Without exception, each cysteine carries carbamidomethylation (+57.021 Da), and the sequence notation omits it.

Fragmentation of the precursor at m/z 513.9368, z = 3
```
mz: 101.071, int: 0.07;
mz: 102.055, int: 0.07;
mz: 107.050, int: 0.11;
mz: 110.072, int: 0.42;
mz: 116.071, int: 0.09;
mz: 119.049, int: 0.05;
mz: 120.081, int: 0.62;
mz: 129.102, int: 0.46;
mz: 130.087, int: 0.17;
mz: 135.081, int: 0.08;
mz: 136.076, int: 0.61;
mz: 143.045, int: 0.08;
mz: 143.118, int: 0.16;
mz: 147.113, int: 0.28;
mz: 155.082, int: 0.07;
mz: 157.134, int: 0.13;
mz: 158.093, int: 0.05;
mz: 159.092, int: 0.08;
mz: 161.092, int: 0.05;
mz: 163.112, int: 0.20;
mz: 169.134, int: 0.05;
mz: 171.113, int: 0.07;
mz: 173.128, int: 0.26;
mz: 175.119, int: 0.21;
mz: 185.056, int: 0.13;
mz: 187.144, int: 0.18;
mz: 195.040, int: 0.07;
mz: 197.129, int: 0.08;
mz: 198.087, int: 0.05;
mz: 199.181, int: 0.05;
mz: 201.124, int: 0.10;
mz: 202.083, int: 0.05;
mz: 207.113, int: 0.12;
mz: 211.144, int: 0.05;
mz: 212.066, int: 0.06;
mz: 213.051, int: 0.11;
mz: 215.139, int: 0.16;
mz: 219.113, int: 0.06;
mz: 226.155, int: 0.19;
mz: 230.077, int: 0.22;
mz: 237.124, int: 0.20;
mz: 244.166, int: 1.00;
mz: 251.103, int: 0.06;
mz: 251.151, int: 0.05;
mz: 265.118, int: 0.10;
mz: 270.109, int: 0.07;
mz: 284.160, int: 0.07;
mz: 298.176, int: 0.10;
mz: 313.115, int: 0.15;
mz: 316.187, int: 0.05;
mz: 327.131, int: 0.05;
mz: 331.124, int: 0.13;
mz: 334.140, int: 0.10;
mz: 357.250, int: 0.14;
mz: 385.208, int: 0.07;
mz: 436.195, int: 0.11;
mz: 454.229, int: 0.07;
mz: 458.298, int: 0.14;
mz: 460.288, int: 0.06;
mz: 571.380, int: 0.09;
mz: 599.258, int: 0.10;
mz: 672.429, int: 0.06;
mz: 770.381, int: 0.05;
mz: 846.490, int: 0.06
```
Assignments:
y1+ 147.113
y2+ 244.166
y3+ 357.250
y4+ 458.298
y5+ 571.380
y6+ 672.429
y8+ 846.490
b2+ 230.077
b3+ 331.124
y1-H2O+ 129.102
y1-NH3+ 130.087
y2-H2O+ 226.155
b2-H2O+ 212.066
b2-NH3+ 213.051
b3-H2O+ 313.115
a2+ 202.083
TLT-H2O internal 298.176
TLT internal 316.187
imm(Y) 136.076
Potential peptides:
  DNTYSLSSTLTLPK (prob. 0.99)
Modified residues: none | Molecular formula: C67H110N16O25 | Theoretical neutral mass: 1538.7828 Da | Precursor error: +3.7 ppm | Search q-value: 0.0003 | Residues whose order the peaks leave open: D1-N2, Y4-L6

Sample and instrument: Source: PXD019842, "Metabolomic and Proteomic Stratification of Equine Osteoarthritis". The sample is from Equus caballus. Experimental condition: material: synovial fluid; extract: native (no depletion). Protein digestion was performed with trypsin. The mass spectrometer used for acquisition was Q Exactive.